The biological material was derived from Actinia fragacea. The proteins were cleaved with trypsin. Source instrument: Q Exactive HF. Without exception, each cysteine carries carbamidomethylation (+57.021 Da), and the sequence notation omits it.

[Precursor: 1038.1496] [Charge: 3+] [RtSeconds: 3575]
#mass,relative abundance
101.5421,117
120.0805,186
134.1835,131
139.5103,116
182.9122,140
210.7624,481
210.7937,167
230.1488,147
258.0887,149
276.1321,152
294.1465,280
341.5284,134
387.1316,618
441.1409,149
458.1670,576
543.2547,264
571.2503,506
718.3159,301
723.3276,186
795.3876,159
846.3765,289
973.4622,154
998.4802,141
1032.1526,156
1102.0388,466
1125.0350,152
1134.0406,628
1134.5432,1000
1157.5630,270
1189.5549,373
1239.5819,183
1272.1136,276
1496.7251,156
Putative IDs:
#1 CPEALFQPSSLGLESSGIHETTYNSIM[+15.9949]K (high, 90%)
PTMs: oxidation on M27 | Intensity explained: 71% | From protein: Actin, cytoplasmic 1-like (LOC116295044, A0A6P8I139) | Protein positions: 258-285 | Neutral mass: 3111.427 Da | Order not fixed by the main ion series: C1-P2, P8-S10, L11-E20, T21-I26, M27-K28
Labelled peaks:
120.0805  imm F
230.1488  y2-CH4SO
258.0887  b2
276.1321  int FQ
294.1465  y2
387.1316  b3
458.1670  b4
543.2547  a5
571.2503  b5
718.3159  b6
846.3765  b7
973.4622  y8
998.4802  y18²⁺
1032.1526  p-H2O³⁺
1102.0388  y21-CH4SO²⁺
1125.0350  y21-H2O²⁺
1134.0406  y21²⁺
1134.5432  y21²⁺ 13C
1189.5549  y22-NH3²⁺